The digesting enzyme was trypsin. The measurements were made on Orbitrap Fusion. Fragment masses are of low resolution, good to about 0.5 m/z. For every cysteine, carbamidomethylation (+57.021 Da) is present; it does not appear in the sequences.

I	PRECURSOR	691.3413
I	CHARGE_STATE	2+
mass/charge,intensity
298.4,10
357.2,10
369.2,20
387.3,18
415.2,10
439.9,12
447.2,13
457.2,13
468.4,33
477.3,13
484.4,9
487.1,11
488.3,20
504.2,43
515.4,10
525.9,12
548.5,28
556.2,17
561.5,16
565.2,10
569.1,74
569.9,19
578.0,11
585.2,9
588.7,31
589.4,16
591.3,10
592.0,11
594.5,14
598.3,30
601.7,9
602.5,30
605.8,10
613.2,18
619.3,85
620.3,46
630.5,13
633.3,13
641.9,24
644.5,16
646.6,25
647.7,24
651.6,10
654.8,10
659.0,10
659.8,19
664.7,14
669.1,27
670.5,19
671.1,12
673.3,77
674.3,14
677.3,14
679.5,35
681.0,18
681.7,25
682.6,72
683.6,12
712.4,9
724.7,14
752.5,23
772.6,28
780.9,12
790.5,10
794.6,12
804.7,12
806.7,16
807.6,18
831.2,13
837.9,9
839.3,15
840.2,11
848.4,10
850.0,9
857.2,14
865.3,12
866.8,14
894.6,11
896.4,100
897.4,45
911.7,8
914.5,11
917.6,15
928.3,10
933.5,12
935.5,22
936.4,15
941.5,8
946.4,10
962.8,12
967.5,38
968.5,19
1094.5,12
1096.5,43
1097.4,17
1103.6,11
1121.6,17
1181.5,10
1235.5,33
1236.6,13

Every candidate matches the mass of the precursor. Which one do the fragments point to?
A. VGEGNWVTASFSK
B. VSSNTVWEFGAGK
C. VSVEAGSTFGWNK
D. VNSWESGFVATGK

Final answer: C, VSVEAGSTFGWNK.

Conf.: confident, 99%
Labelled peaks: b4 (415.2) | y3 (447.2) | y4 (504.2) | y11++ (598.3) | prec-H2O++ (682.6) | y6 (752.5) | y8 (896.4) | y8 M+1 (897.4) | b10 (935.5) | b10 M+1 (936.4) | y9 (967.5) | y9 M+1 (968.5) | y10 (1096.5) | y10 M+1 (1097.4) | b11 (1121.6) | b12 (1235.5) | b12 M+1 (1236.6)